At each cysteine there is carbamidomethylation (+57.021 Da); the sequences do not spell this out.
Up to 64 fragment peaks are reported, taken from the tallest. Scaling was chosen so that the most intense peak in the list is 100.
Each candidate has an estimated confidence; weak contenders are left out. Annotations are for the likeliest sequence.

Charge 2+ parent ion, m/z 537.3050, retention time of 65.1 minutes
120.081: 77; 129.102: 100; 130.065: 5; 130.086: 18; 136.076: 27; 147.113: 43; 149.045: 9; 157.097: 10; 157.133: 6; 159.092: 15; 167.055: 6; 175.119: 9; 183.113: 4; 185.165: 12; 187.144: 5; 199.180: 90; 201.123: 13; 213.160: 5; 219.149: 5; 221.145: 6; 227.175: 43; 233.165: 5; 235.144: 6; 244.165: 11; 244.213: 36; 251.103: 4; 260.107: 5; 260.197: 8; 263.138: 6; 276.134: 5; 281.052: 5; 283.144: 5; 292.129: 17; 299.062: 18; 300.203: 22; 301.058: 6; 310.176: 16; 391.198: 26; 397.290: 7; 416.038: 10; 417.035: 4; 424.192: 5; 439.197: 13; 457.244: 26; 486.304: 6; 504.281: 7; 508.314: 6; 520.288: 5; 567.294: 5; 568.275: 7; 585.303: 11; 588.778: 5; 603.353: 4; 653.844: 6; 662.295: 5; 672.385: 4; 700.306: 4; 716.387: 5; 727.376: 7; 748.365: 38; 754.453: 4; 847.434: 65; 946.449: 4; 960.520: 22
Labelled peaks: 147.113 = y1+, 310.176 = y2+, 457.244 = y3+, 585.303 = y4+, 748.365 = y5+, 847.434 = y6+, 960.520 = y7+, 227.175 = b2+, 129.102 = y1-H2O+, 130.086 = y1-NH3+, 567.294 = y4-H2O+, 568.275 = y4-NH3+, 199.180 = a2+, 185.165 = LV-CO internal, 213.160 = LV internal, 235.144 = VY-CO internal, 263.138 = VY internal, 276.134 = QF internal, 292.129 = YQ internal, 391.198 = VYQ internal, 439.197 = YQF internal, 504.281 = LVYQ internal, 120.081 = imm(F), 136.076 = imm(Y)
Putative peptide: ILVYQFYK (secure, 99%)
PTMs: none | Bond coverage: 7 of 7 | Precursor neutral mass: 1072.595 Da

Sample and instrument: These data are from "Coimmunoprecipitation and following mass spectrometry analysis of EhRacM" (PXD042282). Sample from Entamoeba histolytica HM-1:IMSS. The sample: strain: HM-1:IMSS; material: trophozoites; genotype: empty vector (pEhEx-HA mock); treatment: DSP crosslinking; medium: BIS medium; extract: anti-HA co-immunoprecipitation eluate. The digest was prepared with trypsin. Analysis was carried out on Orbitrap Fusion Lumos.